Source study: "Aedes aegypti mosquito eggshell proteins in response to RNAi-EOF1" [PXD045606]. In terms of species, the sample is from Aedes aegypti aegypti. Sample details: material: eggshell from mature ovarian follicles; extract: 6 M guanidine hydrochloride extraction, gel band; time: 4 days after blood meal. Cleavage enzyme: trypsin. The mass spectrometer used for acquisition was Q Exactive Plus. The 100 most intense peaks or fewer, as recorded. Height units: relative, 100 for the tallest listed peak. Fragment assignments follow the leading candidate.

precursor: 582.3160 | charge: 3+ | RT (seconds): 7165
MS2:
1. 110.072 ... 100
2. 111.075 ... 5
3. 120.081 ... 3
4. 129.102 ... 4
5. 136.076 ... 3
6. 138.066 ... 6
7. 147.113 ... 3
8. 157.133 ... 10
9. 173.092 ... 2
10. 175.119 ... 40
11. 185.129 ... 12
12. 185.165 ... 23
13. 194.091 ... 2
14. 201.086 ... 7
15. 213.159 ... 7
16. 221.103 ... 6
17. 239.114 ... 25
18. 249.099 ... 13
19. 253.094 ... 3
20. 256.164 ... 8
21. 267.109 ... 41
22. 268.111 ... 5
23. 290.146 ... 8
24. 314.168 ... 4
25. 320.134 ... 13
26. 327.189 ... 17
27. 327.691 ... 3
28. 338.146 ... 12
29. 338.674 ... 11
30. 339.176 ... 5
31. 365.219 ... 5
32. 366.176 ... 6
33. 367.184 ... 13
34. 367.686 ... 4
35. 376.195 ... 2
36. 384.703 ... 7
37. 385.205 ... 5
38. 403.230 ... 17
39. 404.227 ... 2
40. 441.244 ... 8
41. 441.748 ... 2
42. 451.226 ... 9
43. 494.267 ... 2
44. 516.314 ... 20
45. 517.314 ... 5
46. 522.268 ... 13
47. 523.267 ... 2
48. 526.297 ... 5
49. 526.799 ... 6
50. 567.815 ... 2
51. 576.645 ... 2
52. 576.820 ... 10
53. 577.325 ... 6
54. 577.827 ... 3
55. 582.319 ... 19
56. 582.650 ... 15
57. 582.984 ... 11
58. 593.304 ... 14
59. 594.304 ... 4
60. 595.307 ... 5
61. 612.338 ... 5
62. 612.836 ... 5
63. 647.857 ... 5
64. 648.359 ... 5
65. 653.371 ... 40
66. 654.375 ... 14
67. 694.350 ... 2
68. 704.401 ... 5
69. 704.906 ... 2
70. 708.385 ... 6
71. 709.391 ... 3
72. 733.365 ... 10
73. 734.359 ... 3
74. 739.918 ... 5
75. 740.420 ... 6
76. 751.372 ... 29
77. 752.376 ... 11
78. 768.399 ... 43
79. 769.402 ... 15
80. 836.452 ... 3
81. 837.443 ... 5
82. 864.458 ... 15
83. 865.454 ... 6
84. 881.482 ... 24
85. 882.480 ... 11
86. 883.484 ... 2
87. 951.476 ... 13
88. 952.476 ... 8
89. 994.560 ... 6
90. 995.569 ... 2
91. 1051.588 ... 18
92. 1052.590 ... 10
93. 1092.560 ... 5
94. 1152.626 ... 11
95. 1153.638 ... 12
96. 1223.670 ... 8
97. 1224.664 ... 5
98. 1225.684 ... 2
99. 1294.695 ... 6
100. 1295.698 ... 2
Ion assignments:
m/z 175.119: y1
m/z 290.146: y2
m/z 403.230: y3
m/z 516.314: y4
m/z 653.371: y5
m/z 327.189: y5(2+)
m/z 768.399: y6
m/z 384.703: y6(2+)
m/z 881.482: y7
m/z 441.244: y7(2+)
m/z 994.560: y8
m/z 1051.588: y9
m/z 526.297: y9(2+)
m/z 1152.626: y10
m/z 576.820: y10(2+)
m/z 1223.670: y11
m/z 612.338: y11(2+)
m/z 1294.695: y12
m/z 647.857: y12(2+)
m/z 704.401: y13(2+)
m/z 739.918: y14(2+)
m/z 267.109: b2
m/z 338.146: b3
m/z 451.226: b4
m/z 522.268: b5
m/z 593.304: b6
m/z 694.350: b7
m/z 751.372: b8
m/z 376.195: b8(2+)
m/z 864.458: b9
m/z 1092.560: b11
m/z 567.815: y10-18(2+)
m/z 249.099: b2-18
m/z 320.134: b3-18
m/z 338.674: b7-18(2+)
m/z 733.365: b8-18
m/z 367.184: b8-18(2+)
m/z 239.114: a2
m/z 494.267: a5
m/z 576.645: precursor-17(3+)
m/z 582.319: precursor(3+)
m/z 157.133: internal AL-28
m/z 173.092: internal AT
m/z 185.129: internal AL
m/z 201.086: internal EA
m/z 253.094: internal DH
m/z 256.164: internal ALA
m/z 314.168: internal EAL
m/z 366.176: internal IDH
m/z 385.205: internal EALA
m/z 110.072: imm H
m/z 111.075: imm H iso1
m/z 268.111: b2 iso1
m/z 327.691: y5(2+) iso1
m/z 339.176: b7-18(2+) iso1
m/z 367.686: b8-18(2+) iso1
m/z 441.748: y7(2+) iso1
m/z 517.314: y4 iso1
m/z 523.267: b5 iso1
m/z 526.799: y9(2+) iso1
m/z 577.325: y10(2+) iso1
m/z 577.827: y10(2+) iso2
m/z 582.650: precursor(3+) iso1
m/z 582.984: precursor(3+) iso2
m/z 594.304: b6 iso1
m/z 612.836: y11(2+) iso1
m/z 648.359: y12(2+) iso1
m/z 654.375: y5 iso1
m/z 704.906: y13(2+) iso1
m/z 740.420: y14(2+) iso1
m/z 752.376: b8 iso1
m/z 769.402: y6 iso1
m/z 865.454: b9 iso1
m/z 882.480: y7 iso1
m/z 883.484: y7 iso2
m/z 995.569: y8 iso1
m/z 1052.590: y9 iso1
m/z 1153.638: y10 iso1
m/z 1224.664: y11 iso1
m/z 1295.698: y12 iso1
First choice: HEALAATGLIDHLIDR, 99%
Modified residues: none | Theoretical neutral mass: 1743.9268 Da | Share of listed intensity explained: 89% | Cleavages seen: 14 of 15 | Measured neutral mass: 1743.926 Da | Order taken from the database: H1-E2